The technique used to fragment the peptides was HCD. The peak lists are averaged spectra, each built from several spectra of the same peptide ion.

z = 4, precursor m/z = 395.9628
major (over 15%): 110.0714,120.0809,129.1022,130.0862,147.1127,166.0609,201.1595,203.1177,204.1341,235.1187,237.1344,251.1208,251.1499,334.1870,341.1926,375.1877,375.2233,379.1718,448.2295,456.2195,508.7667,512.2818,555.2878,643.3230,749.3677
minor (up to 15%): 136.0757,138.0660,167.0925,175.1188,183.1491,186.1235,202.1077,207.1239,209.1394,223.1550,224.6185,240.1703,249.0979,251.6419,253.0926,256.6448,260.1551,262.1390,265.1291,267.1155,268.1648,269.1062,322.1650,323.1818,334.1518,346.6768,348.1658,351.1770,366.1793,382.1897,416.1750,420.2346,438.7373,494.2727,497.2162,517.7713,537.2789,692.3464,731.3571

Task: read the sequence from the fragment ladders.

The 4+ precursor at m/z 395.9628 corresponds to a neutral mass of 1579.822 Da.

y series (read from the C-terminus; start 19.018, water plus a proton):
y1 147.1127: +128.0949 = K
y2 204.1341: +57.0214 = G
y3 341.1926: +137.0585 = H
y4 456.2195: +115.0269 = D
y5 555.2878: +99.0683 = V
y6 692.3464: +137.0586 = H
y7 749.3677: +57.0213 = G
What remains between the final y ion and the whole peptide (MH+)? 831.46 = residues not identified by this step

b ladder, read from the N-terminal end, beginning with a proton (1.007):
b2 235.1187: +234.1114 = perhaps A + Y, or F + S, or H + P (order unknown)
b3 334.1870: +99.0683 = V
b4 448.2295: +114.0425 = N

From b 448.2295, y 749.3677 and the neutral mass: 384.24 = residues not identified by this step

So far the sequence reads [234.1114 Da]VN[384.24 Da]GHVDHGK, with masses in place of the unread parts.

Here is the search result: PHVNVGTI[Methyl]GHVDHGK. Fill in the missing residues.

The gap of 234.1114 is PH, calculated 234.112.
The gap of 384.24 is VGTI[Methyl], calculated 384.237.
Calculated mass 1579.822 Da; observed 1579.822 Da.

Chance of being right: 99%
Peaks accounted for:
m/z 110.0714: immonium H
m/z 129.1022: y1-H2O
m/z 130.0862: y1-NH3
m/z 147.1127: y1
m/z 186.1235: y2-H2O
m/z 204.1341: y2
m/z 207.1239: a2
m/z 209.1394: int(HV-CO)
m/z 224.6185: b4 2+
m/z 235.1187: b2
m/z 237.1344: int(HV)
m/z 253.0926: int(DH)
m/z 323.1818: y3-H2O
m/z 334.1870: b3
m/z 341.1926: y3
m/z 346.6768: y6 2+
m/z 351.1770: int(HVN)
m/z 366.1793: y7-H2O 2+
m/z 375.1877: y7 2+
m/z 420.2346: a4
m/z 438.7373: y8 2+
m/z 448.2295: b4
m/z 456.2195: y4
m/z 508.7667: y10-H2O 2+
m/z 517.7713: y10 2+
m/z 537.2789: y5-H2O
m/z 555.2878: y5
m/z 692.3464: y6
m/z 731.3571: y7-H2O
m/z 749.3677: y7